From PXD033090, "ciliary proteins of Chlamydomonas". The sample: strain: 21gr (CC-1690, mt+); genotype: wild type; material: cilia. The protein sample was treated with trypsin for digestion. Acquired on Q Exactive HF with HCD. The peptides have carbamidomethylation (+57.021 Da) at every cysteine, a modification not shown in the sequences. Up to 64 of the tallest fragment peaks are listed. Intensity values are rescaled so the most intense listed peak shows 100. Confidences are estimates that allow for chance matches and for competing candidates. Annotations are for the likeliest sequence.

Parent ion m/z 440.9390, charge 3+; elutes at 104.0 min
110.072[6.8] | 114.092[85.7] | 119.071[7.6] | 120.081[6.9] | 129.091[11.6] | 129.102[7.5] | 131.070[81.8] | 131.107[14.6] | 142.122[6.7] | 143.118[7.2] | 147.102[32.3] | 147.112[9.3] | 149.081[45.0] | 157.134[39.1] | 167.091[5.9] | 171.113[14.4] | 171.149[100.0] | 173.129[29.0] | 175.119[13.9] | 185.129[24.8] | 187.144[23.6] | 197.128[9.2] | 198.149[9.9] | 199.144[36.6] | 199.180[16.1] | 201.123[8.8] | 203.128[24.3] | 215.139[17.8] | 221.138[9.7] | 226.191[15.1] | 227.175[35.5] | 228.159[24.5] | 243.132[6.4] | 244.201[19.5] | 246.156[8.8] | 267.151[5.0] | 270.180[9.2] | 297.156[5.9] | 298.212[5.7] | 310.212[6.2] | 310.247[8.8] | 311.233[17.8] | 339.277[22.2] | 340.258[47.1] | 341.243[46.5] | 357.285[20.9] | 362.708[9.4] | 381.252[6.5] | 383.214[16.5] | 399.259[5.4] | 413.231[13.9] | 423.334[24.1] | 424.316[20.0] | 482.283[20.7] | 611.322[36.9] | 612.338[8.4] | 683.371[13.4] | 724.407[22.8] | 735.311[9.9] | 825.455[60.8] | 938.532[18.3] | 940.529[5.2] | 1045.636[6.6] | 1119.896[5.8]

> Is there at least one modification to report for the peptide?
No, none to report.

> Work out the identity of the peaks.
y1 +R: 175.119
y2 +A: 246.156
y3 +H: 383.214
y4 +V: 482.283
y5 +E: 611.322
y6 +I: 724.407
y6++: 362.708
y7 +T: 825.455
y7++: 413.231
y8 +I: 938.532
b2 +VV: 199.144
b3 +A: 270.180
a2: 171.149
int(ALI): 298.212
int(ALIT): 399.259
immonium H: 110.072

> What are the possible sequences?
VVALITIEVHAR
How sure: 99%
Competing matches: nothing close

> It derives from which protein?
Dynein-1-beta heavy chain, flagellar inner arm I1 complex (DHC10, Q9MBF8), residues 1751 to 1762.

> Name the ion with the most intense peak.
m/z 171.149, ion a2, the first 2 residues (VV), charge 1+, minus CO.

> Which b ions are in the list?
b2 and b3.